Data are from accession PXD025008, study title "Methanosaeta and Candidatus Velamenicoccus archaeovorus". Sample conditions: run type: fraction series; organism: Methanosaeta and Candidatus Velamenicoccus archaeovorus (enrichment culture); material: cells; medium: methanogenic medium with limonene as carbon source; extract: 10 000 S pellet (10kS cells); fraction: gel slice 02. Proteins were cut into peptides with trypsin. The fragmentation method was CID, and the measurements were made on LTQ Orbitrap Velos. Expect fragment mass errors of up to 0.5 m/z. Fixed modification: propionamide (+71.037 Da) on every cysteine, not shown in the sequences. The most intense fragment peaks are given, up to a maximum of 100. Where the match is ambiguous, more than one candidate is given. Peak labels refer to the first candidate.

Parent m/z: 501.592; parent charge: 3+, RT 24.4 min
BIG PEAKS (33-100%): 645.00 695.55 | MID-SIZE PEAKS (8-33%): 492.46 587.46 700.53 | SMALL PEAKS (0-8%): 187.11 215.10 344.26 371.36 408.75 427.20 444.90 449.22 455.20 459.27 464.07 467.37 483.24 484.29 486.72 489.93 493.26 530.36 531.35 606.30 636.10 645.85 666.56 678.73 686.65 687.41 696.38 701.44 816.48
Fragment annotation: y7 (816.48); y7 2+ (408.75); y8 2+ (486.72); y9 2+ (530.36); y10 2+ (587.46); y11 2+ (645.00); y12 2+ (695.55); b2 (215.10); a2 (187.11)
Putative peptide: ITDNSRPLMVNDK (confidence 0.99)
Modifications: none
Bond coverage: 6 of 12
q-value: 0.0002
Precursor neutral mass: 1501.754 Da
Order taken from the database: P7-K13